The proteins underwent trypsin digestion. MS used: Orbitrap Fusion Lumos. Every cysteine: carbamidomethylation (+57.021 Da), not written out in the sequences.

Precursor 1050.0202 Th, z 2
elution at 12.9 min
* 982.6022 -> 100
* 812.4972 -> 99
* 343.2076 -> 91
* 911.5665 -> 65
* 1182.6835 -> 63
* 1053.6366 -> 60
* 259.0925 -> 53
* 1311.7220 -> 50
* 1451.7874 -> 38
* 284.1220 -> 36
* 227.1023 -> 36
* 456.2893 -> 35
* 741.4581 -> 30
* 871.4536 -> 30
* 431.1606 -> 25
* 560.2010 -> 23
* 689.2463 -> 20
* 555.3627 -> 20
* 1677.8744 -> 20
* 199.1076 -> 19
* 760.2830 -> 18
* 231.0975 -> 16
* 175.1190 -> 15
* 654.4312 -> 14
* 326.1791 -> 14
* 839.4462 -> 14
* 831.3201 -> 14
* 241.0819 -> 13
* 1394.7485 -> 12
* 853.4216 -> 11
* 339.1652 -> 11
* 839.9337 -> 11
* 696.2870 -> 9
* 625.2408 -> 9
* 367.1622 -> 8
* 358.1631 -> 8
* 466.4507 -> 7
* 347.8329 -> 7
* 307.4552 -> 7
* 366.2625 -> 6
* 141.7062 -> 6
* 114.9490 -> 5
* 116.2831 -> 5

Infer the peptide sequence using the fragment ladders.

Precursor: m/z 1050.0202; charge: 2+; neutral mass: 2098.026 Da.

The y ions, taken from the C-terminus, build up from water plus a proton (19.018):
y1 175.1190: +156.1012 = R
y3 343.2076: +168.0886 = maybe A + P; order not shown
y4 456.2893: +113.0817 = L/I
y5 555.3627: +99.0734 = V
y6 654.4312: +99.0685 = V
y7 741.4581: +87.0269 = S
y8 812.4972: +71.0391 = A
y9 911.5665: +99.0693 = V
y10 982.6022: +71.0357 = A
y11 1053.6366: +71.0344 = A
y12 1182.6835: +129.0469 = E
y13 1311.7220: +129.0385 = E
Subtract the last y ion from the whole peptide (MH+): 787.31 = an unresolved gap

b ions in order from the N-terminus, measured from a proton (1.007):
b2 259.0925: +258.0852 = a gap consistent with E + E
b3 358.1631: +99.0706 = V

b 358.1631 plus y 1311.7220 differs from the neutral mass plus two protons by 430.16 = an unresolved gap

Result: (258.0852 Da)V(430.16 Da)EEAAVASVVL(168.0886 Da)R, incomplete where a mass is shown. Read L as L or I.

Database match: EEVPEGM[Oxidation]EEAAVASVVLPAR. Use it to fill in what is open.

The gap of 258.0852 is EE, calculated 258.085.
The gap of 430.16 is PEGM[Oxidation], calculated 430.152.
The gap of 168.0886 is PA, calculated 168.090.
The whole peptide comes to 2098.025 Da, against 2098.026 measured.

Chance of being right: 99%
Fragment ions: y1 = 175.12, y3 = 343.21, y4 = 456.29, y5 = 555.36, y6 = 654.43, y7 = 741.46, y8 = 812.50, y9 = 911.57, y10 = 982.60, y11 = 1053.64, y12 = 1182.68, y13 = 1311.72, y17^2 = 871.45, b2 = 259.09, b3 = 358.16, y3-NH3 = 326.18, y15-CH4SO = 1451.79, y17-CH4SO = 1677.87, y17-CH4SO^2 = 839.45, b2-H2O = 241.08, a2 = 231.10, int(PE-CO) = 199.11, int(PE) = 227.10, int(PEG) = 284.12, int(PEGM[Oxidation]) = 431.16, int(PEGM[Oxidation]E) = 560.20, int(PEGM[Oxidation]EE) = 689.25